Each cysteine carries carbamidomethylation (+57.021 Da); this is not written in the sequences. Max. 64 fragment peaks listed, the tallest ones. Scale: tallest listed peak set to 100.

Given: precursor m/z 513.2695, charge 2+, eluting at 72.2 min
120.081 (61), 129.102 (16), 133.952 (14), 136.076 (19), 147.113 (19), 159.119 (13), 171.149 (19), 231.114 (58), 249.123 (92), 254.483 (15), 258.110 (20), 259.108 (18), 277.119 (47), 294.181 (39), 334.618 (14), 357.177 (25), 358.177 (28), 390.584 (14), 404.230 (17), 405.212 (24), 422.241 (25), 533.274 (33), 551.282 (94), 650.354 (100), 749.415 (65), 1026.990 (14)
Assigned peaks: imm F (120.081), y1-H2O (129.102), y1 (147.113), a2 (249.123), int(EQ) (258.110), b2-H2O (259.108), b2 (277.119), y2 (294.181), int(VEQ) (357.177), b3-H2O (358.177), y3-H2O (404.230), y3-NH3 (405.212), y3 (422.241), y4-H2O (533.274), y4 (551.282), y5 (650.354), y6 (749.415)
What it could be:
#1 EFVVEQFK (0.99)
Modified residues: none
Molecular formula: C49H72N10O14
Share of listed intensity explained: 80%
Backbone bonds with an ion: 6 of 7
Species: Hypsibius exemplaris
Neutral mass: 1024.524 Da

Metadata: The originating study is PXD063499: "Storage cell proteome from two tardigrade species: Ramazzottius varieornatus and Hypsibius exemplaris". Species in the dataset: Ramazzottius varieornatus and Hypsibius exemplaris. The sample: material: storage cells; treatment: starved 48 h. The protease used was trypsin. Acquisition: HCD on Orbitrap Exploris 480.